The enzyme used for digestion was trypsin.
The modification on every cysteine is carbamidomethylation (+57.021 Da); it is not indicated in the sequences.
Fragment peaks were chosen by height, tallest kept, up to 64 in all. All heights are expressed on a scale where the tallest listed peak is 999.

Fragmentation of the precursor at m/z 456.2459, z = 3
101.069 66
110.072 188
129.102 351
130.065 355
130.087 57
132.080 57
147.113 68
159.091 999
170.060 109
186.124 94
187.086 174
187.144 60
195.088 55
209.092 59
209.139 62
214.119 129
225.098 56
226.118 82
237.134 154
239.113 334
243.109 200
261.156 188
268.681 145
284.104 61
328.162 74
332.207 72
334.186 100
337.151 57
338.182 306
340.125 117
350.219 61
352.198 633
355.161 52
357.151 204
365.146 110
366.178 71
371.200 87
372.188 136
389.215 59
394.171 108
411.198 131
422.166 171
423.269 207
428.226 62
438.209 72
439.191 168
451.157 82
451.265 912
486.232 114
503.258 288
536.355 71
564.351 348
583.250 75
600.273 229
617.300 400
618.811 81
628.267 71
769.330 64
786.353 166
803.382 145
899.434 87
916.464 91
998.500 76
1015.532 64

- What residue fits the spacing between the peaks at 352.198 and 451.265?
  With a residue mass of 99.068, valine (V) matches the gap of 99.067.

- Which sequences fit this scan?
  ITHVIWNNQNK (high)

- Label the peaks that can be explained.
  147.113 → y1
261.156 → y2
389.215 → y3
503.258 → y4
617.300 → y5
803.382 → y6
916.464 → y7
1015.532 → y8
352.198 → b3
451.265 → b4
564.351 → b5
129.102 → y1-18
130.087 → y1-17
372.188 → y3-17
486.232 → y4-17
600.273 → y5-17
786.353 → y6-17
899.434 → y7-17
998.500 → y8-17
618.811 → y10-17(2+)
334.186 → b3-18
187.144 → a2
423.269 → a4
536.355 → a5
209.139 → int HV-28
237.134 → int HV
239.113 → int TH
243.109 → int NQ
338.182 → int THV
350.219 → int HVI
357.151 → int NNQ
101.069 → imm(Q)
110.072 → imm(H)
159.091 → imm(W)

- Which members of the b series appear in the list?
  b3, b4 and b5.

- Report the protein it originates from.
  AMP-dependent synthetase/ligase domain-containing protein (SMACR_01764, A0A8S9A0U6), residues 219 to 229.